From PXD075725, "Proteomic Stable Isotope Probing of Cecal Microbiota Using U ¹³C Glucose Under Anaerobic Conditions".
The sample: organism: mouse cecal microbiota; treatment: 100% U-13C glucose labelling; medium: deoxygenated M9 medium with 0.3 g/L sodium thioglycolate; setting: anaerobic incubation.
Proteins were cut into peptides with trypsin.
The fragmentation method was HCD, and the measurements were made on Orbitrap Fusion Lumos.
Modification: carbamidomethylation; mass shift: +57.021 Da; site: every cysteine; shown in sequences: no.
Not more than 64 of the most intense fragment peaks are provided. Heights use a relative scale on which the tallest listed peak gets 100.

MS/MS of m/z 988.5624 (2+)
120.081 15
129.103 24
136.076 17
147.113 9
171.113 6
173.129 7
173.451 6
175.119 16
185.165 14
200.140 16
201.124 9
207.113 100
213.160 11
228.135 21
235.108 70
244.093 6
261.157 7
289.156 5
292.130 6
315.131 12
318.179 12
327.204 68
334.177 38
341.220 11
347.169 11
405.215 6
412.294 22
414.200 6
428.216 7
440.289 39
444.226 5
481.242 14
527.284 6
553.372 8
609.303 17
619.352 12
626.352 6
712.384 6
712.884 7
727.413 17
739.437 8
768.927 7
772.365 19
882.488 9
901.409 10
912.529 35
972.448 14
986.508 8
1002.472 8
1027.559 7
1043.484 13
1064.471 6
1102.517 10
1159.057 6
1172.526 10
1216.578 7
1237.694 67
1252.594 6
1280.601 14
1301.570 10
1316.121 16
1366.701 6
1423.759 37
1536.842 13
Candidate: VINILGEPIDGKGPIIGDR (confidence 99%)
Mods: none; Precursor mass error: +0.0 ppm; Matched intensity: 41%; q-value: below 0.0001; Observed mass: 1975.110 Da; Order not shown by the fragments: V1-I2, G6-E7, P8-I9, G11-K12, G13-I16, G17-D18
What each peak is:
175.12  y1
347.17  y3
727.41  y7
912.53  y9
1027.56  y10
1237.69  y12
619.35  y12^2
1423.76  y14
712.38  y14^2
1536.84  y15
768.93  y15^2
882.49  y17^2
213.16  b2
327.20  b3
440.29  b4
553.37  b5
739.44  b7
185.17  a2
412.29  a4
341.22  internal-INI
712.88  y14^2 13C
Likely also present: SFVAGADIAEMKDKTVEEAAEYGAYGNK, charge 3, m/z 988.80; its peaks: y1 147.11, b2 235.11, y2 261.16, y3 318.18, b3 334.18, b4 405.22, y4 481.24, y6 609.30, y7 772.37, y8 901.41, y9 972.45, y10 1043.48, y11 1172.53, y12 1301.57